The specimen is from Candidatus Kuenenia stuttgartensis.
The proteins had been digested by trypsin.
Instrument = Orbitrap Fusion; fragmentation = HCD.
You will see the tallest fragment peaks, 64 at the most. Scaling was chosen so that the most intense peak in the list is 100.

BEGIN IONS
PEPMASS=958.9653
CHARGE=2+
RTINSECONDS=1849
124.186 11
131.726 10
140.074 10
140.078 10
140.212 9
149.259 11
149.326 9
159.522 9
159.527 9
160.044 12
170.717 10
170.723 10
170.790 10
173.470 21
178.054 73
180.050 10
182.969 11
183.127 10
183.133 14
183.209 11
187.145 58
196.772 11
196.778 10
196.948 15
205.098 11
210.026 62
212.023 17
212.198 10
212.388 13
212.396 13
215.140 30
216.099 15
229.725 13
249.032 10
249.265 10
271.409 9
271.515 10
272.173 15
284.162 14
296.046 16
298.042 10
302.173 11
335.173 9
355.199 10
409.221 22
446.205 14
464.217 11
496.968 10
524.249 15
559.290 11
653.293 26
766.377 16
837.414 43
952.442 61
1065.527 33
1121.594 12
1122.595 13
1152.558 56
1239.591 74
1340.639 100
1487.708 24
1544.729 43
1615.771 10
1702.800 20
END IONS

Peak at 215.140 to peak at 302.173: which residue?
The separation is 87.033, consistent with serine (S) at residue mass 87.032.

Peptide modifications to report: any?
No modifications to list.

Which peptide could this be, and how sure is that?
1. TISAGFTSSIDAIEDAYR, very high

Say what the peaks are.
409.221 (y3+), 524.249 (y4+), 653.293 (y5+), 766.377 (y6+), 837.414 (y7+), 952.442 (y8+), 1065.527 (y9+), 1152.558 (y10+), 1239.591 (y11+), 1340.639 (y12+), 1487.708 (y13+), 1544.729 (y14+), 1615.771 (y15+), 1702.800 (y16+), 215.140 (b2+), 302.173 (b3+), 284.162 (b3-H2O+), 355.199 (b4-H2O+), 559.290 (b6-H2O+), 187.145 (a2+), 205.098 (int(GF)), 216.099 (int(SAG))